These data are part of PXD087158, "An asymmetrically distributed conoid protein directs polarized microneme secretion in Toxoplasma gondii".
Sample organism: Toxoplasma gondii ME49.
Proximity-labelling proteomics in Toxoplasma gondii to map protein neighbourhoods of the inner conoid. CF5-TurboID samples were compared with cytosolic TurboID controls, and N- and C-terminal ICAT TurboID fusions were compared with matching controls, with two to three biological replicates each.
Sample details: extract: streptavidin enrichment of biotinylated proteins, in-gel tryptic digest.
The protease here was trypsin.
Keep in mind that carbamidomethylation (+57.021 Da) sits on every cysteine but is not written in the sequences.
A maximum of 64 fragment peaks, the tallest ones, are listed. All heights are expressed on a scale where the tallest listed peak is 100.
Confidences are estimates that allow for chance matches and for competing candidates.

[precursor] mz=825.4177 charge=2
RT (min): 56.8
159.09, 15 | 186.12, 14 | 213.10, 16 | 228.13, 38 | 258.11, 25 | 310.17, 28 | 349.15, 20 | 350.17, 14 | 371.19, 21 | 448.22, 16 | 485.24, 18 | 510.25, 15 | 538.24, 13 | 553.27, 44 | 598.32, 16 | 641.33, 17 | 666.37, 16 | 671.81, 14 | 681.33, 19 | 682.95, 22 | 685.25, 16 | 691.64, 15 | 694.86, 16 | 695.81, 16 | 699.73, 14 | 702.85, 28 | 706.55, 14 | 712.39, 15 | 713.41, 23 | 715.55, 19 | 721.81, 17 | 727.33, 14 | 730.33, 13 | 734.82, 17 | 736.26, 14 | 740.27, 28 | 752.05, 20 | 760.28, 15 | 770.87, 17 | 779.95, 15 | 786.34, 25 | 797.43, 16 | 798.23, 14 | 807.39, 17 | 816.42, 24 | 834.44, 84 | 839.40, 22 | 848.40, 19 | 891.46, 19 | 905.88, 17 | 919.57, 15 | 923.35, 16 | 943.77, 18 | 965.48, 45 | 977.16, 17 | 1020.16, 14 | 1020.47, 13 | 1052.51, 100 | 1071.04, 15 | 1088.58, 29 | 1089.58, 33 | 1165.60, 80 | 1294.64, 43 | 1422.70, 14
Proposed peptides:
1. GAVQEISMPALSSTMK (prob. 0.90)
PTMs: none
Monoisotopic mass: 1648.8164 Da
Intensity explained: 39%
Cleavages seen: 7 of 15
Protein match: Dihydrolipoamide acetyltransferase component of pyruvate dehydrogenase complex (PDHE2, S8GMY7)
Observed mass: 1648.821 Da
Residues whose order the peaks leave open: G1-V3, P9-L11, S12-K16
Fragment annotation: 553.27 y5, 834.44 y8, 965.48 y9, 1052.51 y10, 1165.60 y11, 1294.64 y12, 1422.70 y13, 228.13 b3, 485.24 b5, 598.32 b6, 448.22 y4-H2O, 702.85 y13-H2O 2+, 816.42 prec-H2O 2+, 371.19 internal QEI